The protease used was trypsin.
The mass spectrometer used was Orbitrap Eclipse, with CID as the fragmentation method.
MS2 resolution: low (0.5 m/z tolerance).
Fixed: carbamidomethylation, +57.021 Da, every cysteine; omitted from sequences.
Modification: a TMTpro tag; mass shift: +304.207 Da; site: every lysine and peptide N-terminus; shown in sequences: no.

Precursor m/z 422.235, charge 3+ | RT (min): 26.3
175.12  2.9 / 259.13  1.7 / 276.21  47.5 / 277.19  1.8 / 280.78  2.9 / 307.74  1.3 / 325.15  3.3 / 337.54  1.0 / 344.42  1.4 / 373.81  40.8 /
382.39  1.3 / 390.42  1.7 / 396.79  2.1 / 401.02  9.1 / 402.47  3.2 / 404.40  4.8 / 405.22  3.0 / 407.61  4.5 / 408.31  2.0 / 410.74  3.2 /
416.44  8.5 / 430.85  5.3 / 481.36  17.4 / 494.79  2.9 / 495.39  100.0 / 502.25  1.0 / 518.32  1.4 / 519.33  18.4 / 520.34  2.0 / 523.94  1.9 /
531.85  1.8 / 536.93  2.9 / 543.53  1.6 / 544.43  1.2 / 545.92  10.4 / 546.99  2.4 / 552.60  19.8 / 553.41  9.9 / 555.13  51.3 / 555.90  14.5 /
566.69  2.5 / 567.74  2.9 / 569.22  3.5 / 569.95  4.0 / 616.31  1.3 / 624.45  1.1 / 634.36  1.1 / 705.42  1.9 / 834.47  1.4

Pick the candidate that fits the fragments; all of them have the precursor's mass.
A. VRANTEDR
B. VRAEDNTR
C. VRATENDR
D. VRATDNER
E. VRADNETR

The answer is E. b and y ion matches: 8 for A, 10 for B, 7 for C, 8 for D and 12 for E.

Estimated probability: 0.99
What each peak is:
* 175.12 = y1
* 276.21 = y2
* 519.33 = y4
* 634.36 = y5
* 404.40 = b1
* 280.78 = b2 2+
* 373.81 = b4 2+
* 430.85 = b5 2+
* 495.39 = b6 2+
* 545.92 = b7 2+
* 536.93 = b7-H2O 2+
* 416.44 = precursor-H2O 3+
* 520.34 = y4 iso1